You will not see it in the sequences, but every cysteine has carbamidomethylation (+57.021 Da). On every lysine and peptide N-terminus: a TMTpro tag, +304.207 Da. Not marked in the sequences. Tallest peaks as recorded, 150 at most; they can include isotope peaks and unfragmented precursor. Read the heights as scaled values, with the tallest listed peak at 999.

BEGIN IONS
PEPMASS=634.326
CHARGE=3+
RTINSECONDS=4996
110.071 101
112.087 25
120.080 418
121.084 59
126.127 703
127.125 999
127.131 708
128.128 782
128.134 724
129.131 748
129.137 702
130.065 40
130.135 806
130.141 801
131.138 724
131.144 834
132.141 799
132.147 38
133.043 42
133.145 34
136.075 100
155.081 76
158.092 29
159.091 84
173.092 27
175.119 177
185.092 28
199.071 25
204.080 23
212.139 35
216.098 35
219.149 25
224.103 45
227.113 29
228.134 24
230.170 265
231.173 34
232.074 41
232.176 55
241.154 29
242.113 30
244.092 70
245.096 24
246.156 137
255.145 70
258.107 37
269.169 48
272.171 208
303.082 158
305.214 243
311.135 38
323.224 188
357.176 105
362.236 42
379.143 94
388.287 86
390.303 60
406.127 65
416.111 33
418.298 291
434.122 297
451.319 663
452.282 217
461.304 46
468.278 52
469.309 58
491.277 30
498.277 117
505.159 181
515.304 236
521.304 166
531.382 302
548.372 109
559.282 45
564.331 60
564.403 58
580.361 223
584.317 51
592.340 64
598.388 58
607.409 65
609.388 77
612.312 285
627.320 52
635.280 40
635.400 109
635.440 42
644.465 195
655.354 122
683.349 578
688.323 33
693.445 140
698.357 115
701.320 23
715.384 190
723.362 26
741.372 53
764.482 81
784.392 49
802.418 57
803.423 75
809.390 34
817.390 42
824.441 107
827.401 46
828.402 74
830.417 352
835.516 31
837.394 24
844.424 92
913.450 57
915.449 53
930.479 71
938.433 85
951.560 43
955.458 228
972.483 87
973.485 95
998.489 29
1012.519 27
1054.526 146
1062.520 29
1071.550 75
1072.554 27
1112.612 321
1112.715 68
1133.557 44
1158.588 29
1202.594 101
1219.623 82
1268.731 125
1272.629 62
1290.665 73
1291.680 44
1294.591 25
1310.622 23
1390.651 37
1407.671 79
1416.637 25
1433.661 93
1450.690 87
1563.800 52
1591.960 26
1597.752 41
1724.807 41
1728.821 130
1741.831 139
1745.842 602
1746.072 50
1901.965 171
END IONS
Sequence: FCAFVQEAESRPR 99%
Molecular formula: C77[13C]7H130N22[15N]2O24S
Calculated mass: 1899.9586 Da
Matched intensity: 61%
Backbone bonds with an ion: 10 of 12
Organism: Mus musculus
Measured neutral mass: 1899.956 Da
Residues the ladder does not order: A8-E9, S10-R11
Fragment matches: 112.087 (immonium R-NH3), 120.080 (immonium F), 121.084 (immonium F isotope), 126.127 (tag reporter), 127.125 (tag reporter), 127.131 (tag reporter), 128.128 (tag reporter), 128.134 (tag reporter), 129.131 (tag reporter), 129.137 (tag reporter), 130.135 (tag reporter), 130.141 (tag reporter), 131.138 (tag reporter), 131.144 (tag reporter), 132.141 (tag reporter), 132.147 (tag reporter), 133.043 (immonium C(cam)), 133.145 (tag reporter), 158.092 (y1-NH3), 175.119 (y1), 255.145 (y2-NH3), 272.171 (y2), 305.214 (whole tag), 357.176 (int VQE), 379.143 (int CAF), 452.282 (b1), 498.277 (y4-NH3), 515.304 (y4), 584.317 (a2), 612.312 (b2), 627.320 (y5-NH3), 655.354 (a3), 683.349 (b3), 698.357 (y6-NH3), 715.384 (y6), 802.418 (a4), 827.401 (y7-NH3), 830.417 (b4), 844.424 (y7), 955.458 (y8-NH3), 972.483 (y8), 973.485 (y8 isotope), 1054.526 (y9-NH3), 1071.550 (y9), 1072.554 (y9 isotope), 1272.629 (y11-NH3)

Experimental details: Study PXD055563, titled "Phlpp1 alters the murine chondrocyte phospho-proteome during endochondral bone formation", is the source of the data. The sample material stems from Mus musculus. Sample details: material: chondrocytes; extract: total protein (unenriched); fraction: 09. Protease: trypsin. Acquisition was done on Orbitrap Fusion Lumos.